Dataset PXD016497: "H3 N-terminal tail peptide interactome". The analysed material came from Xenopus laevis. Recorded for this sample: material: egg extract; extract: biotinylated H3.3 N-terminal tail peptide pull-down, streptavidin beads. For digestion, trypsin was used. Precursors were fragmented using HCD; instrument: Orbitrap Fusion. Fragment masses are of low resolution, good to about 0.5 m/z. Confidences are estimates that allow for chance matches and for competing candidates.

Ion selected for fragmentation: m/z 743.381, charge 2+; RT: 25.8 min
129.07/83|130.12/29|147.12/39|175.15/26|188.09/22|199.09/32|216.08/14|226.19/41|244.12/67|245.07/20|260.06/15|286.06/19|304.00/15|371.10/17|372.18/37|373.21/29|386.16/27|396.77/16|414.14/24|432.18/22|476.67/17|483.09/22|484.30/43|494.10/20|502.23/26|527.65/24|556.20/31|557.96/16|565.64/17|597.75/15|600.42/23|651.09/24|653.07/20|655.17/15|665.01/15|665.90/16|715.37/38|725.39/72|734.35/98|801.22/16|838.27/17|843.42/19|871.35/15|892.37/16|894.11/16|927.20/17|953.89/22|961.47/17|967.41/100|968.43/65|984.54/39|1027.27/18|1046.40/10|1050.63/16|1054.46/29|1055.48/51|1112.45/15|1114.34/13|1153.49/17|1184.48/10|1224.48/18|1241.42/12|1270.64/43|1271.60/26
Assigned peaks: y1+ at 147.12 | y2+ at 244.12 | y4+ at 386.16 | y6+ at 556.20 | y7+ at 655.17 | y10+ at 967.41 | y10++ at 484.30 | y11+ at 1054.46 | y11++ at 527.65 | y13+ at 1270.64 | b2+ at 216.08 | b4+ at 432.18 | y1-H2O+ at 129.07 | y2-H2O+ at 226.19 | b2-NH3+ at 199.09 | b3-NH3+ at 286.06 | b4-H2O+ at 414.14 | b5-NH3+ at 502.23 | b12-H2O+ at 1153.49 | b13-H2O+ at 1224.48 | a2+ at 188.09 | p-H2O++ at 734.35 | y10+ iso1 at 968.43 | y13+ iso1 at 1271.60
Best hit: QSSESPSQVAVAAPK
P(correct): 0.99
Competing matches: none
Modified residues: none
Calculated mass: 1484.7471 Da
Share of listed intensity explained: 52%
Residues whose order the peaks leave open: Q1-S2, S3-E4, P6-Q8, A10-V11